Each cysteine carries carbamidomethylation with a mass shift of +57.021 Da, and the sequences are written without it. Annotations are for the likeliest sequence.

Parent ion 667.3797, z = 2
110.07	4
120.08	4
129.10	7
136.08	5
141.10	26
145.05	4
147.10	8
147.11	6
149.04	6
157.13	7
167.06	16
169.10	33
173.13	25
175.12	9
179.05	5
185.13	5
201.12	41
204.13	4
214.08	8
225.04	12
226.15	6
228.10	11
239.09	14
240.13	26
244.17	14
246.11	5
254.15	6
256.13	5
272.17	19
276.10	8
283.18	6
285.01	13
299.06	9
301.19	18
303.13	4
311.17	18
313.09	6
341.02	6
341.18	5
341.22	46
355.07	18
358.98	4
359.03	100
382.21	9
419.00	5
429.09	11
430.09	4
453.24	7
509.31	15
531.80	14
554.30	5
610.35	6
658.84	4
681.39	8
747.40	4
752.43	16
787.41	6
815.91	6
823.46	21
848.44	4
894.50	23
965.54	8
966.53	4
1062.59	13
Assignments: 129.10 y(1)-H2O, 147.11 y(1), 173.13 a(2), 201.12 b(2), 226.15 y(2)-H2O, 240.13 int(APA), 244.17 y(2), 254.15 b(3)-H2O, 311.17 int(APAA), 341.18 int(AATP), 341.22 y(3), 382.21 int(PAAAA), 453.24 int(PAAAAA), 509.31 y(5), 531.80 y(12)++, 610.35 y(6), 681.39 y(7), 752.43 y(8), 823.46 y(9), 894.50 y(10), 965.54 y(11), 1062.59 y(12)
Candidate sequences:
1. SLAPAAAAATPAPPK (0.99)
Chemical formula: C60H100N16O18; Calculated mass: 1332.7402 Da; Share of listed intensity explained: 43%; Backbone bonds with an ion: 12 of 14; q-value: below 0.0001; Species: Chlamydomonas reinhardtii; Observed mass: 1332.745 Da

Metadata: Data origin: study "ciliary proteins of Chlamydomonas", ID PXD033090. Organism of origin: Chlamydomonas reinhardtii. Sample conditions: strain: 21gr (CC-1690, mt+); genotype: wild type; material: cilia. The proteins had been digested by trypsin. Instrument: Q Exactive HF (fragmentation by HCD).